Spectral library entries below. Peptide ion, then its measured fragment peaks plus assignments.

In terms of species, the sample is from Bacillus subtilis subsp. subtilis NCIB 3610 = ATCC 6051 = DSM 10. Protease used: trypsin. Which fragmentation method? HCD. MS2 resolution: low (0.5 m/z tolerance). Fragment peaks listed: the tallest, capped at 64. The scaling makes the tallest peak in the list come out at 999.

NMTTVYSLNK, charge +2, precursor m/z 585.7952
201.1 264
211.0 173
216.2 197
218.1 532 a2
226.1 393
228.1 451 b2-H2O
229.1 204
234.1 999
242.2 315
243.1 310
244.2 402
245.2 180
246.1 345 b2
257.2 231
261.1 335 y2
312.2 210
313.1 168
333.1 386
337.2 176
339.1 175
341.2 216
343.2 344
344.3 392
353.1 266
354.1 204
355.2 286
356.1 380
358.4 184
370.2 174
371.1 202
373.2 220
374.2 217
446.1 396
454.2 241
461.3 264 y4
463.6 360 y8²⁺
466.1 174
467.1 170
472.1 198
481.3 173
484.2 194
485.1 182
487.2 197
512.0 411
557.3 200
558.4 199
568.2 365
574.2 347
576.5 200
594.2 180
624.2 378 y5
687.3 568
688.3 207
723.2 181 y6
798.4 206
815.4 395
824.3 291 y7
869.6 181
925.5 638 y8
926.5 364 y8 M+1
943.4 321
969.4 246
970.5 617
1057.6 234
Match confidence: 0.99